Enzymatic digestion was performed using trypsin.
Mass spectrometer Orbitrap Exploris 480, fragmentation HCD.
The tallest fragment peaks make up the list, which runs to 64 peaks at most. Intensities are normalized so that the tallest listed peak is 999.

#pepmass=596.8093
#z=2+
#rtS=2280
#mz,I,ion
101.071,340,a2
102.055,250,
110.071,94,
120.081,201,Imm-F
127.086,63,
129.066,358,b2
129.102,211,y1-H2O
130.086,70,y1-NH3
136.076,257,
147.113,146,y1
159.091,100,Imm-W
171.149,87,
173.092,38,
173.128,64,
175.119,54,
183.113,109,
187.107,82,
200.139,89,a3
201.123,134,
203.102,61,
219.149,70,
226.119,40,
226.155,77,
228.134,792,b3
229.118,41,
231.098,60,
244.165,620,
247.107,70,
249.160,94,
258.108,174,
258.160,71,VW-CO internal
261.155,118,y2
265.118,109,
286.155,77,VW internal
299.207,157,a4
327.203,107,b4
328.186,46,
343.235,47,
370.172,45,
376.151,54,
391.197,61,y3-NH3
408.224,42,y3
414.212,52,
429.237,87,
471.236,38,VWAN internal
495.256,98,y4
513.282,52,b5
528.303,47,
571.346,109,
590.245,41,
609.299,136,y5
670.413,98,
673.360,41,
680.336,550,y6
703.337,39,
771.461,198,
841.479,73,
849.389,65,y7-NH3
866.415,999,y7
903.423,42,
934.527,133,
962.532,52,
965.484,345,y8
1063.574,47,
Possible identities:
  AGVVWANSFNK, probability 99%
PTMs: none | Theoretical neutral mass: 1191.6037 Da | Error: +0.3 ppm | Matched intensity: 57% | Neutral mass: 1191.604 Da
Another precursor seems to contribute: GAEYTVDLVPK (2+), giving y2 244.17, b3 258.11, y3 343.24, y5 571.35, y6 670.41, y7 771.46, y8 934.53